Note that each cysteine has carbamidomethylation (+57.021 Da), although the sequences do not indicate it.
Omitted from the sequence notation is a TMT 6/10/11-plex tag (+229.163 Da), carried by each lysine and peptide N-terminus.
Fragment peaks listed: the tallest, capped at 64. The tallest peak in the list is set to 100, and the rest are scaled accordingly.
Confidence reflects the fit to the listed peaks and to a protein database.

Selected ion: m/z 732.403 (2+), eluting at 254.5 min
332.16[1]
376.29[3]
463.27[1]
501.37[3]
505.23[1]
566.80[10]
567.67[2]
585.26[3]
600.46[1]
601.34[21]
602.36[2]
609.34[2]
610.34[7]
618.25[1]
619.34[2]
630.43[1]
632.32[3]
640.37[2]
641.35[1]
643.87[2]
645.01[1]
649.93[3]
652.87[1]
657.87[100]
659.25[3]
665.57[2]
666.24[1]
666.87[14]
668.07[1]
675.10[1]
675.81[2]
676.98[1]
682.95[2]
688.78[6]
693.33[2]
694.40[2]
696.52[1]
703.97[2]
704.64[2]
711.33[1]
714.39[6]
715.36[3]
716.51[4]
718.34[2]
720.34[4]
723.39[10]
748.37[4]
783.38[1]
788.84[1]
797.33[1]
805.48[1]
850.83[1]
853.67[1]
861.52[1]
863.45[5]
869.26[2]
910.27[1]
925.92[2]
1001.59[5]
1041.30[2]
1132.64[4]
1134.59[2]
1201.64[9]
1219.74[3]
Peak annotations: 716.51 -> y7, 863.45 -> y8, 601.34 -> b3, 748.37 -> b4, 1001.59 -> b7, 1132.64 -> b8, 1219.74 -> b9, 1201.64 -> b9-H2O, 720.34 -> a4, 723.39 -> precursor-H2O++, 602.36 -> b3 isotope
Top candidate: EEIFGPVMSIL (99%)
Calculated monoisotopic mass: 1462.7944 Da
Share of listed intensity explained: 24%
Cleavages seen: 5 of 10
From protein: 4-trimethylaminobutyraldehyde dehydrogenase (Aldh9a1, Q9JLJ3)
Position in protein: 390-400
Protein's organism: Rattus norvegicus

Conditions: Taxonomy: Rattus norvegicus. Recorded for this sample: strain: Han Wistar (RjHan:WI); time: 12 weeks on diet; diet: CDAA and CSAA animals mixed in one TMT plex. Proteins were subjected to digestion with trypsin. How were the spectra acquired? On Orbitrap Fusion Lumos, using CID. Fragments were measured at unit resolution, so match them within 0.5 m/z.